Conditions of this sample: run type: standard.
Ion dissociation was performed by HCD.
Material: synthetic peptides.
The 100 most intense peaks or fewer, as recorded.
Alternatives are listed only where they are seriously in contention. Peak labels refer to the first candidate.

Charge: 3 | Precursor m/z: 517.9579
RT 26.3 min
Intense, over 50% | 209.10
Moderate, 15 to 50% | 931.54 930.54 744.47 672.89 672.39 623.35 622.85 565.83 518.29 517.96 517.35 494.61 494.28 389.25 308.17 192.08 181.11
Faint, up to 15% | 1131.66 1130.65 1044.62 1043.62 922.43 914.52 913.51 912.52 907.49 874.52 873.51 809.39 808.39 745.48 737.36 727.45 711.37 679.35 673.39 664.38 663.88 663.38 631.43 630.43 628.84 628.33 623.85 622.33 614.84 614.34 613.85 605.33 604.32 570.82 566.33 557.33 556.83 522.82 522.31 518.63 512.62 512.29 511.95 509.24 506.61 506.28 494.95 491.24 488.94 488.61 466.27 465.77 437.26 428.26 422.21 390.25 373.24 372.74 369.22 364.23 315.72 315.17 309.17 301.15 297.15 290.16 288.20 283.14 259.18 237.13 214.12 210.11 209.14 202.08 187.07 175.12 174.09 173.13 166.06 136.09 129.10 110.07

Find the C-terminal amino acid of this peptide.
R = arginine.

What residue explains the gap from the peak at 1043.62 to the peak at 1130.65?
Taking the difference yields 87.03, in agreement with serine (S), residue mass 87.03.

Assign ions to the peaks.
y1 +R 175.12 | y2 +L 288.20 | y3 +T 389.25 | y4 2+ +K 259.18 | y5 +L 630.43 | y5 2+ 315.72 | y6 +N 744.47 | y6 2+ 372.74 | y7 +E 873.51 | y7 2+ 437.26 | y8 +G 930.54 | y8 2+ 465.77 | y9 +L 1043.62 | y9 2+ 522.31 | y10 +S 1130.65 | y10 2+ 565.83 | y11 2+ +N 622.85 | y12 2+ +V 672.39 | y13 3+ +H 494.28 | b2 +AH 209.10 | b3 +V 308.17 | b4 +N 422.21 | b5 +S 509.24 | b6 +L 622.33 | b7 +G 679.35 | b8 +E 808.39 | b9 +N 922.43 | y6-NH3 727.45 | y6-NH3 2+ 364.23 | y7-H2O 2+ 428.26 | y8-H2O 912.52 | y8-NH3 913.51 | y10-H2O 2+ 556.83 | y11-H2O 2+ 613.85 | y11-NH3 2+ 614.34 | y12-H2O 2+ 663.38 | y12-NH3 2+ 663.88 | b3-H2O 290.16 | b5-H2O 491.24 | b6-H2O 604.32 | a2 181.11 | parent-H2O 3+ 511.95 | parent-NH3 3+ 512.29 | parent 3+ 517.96 | NS-CO internal 174.09 | GE internal 187.07 | NS internal 202.08 | HV-CO internal 209.14 | VN internal 214.12 | HV internal 237.13 | VNS-H2O internal 283.14 | NSL-H2O internal 297.15 | VNS internal 301.15 | NSL internal 315.17 | immonium H 110.07 | b2 isotope 210.11 | b3 isotope 309.17 | y6 2+ isotope 373.24 | y3 isotope 390.25 | y8 2+ isotope 466.27 | y13 3+ isotope 494.61 | y13 3+ 2nd isotope 494.95 | parent-NH3 3+ isotope 512.62 | parent 3+ isotope 518.29 | parent 3+ 2nd isotope 518.63 | y9 2+ isotope 522.82 | y10-H2O 2+ isotope 557.33 | y10 2+ isotope 566.33 | y11-NH3 2+ isotope 614.84 | y11 2+ isotope 623.35 | y11 2+ 2nd isotope 623.85 | y5 isotope 631.43 | y12-NH3 2+ isotope 664.38 | y12 2+ isotope 672.89 | y12 2+ 2nd isotope 673.39 | y6 isotope 745.48 | b8 isotope 809.39 | y7 isotope 874.52 | y8-NH3 isotope 914.52 | y8 isotope 931.54 | y9 isotope 1044.62 | y10 isotope 1131.66

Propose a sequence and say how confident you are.
* AHVNSLGENLKTLR, 0.99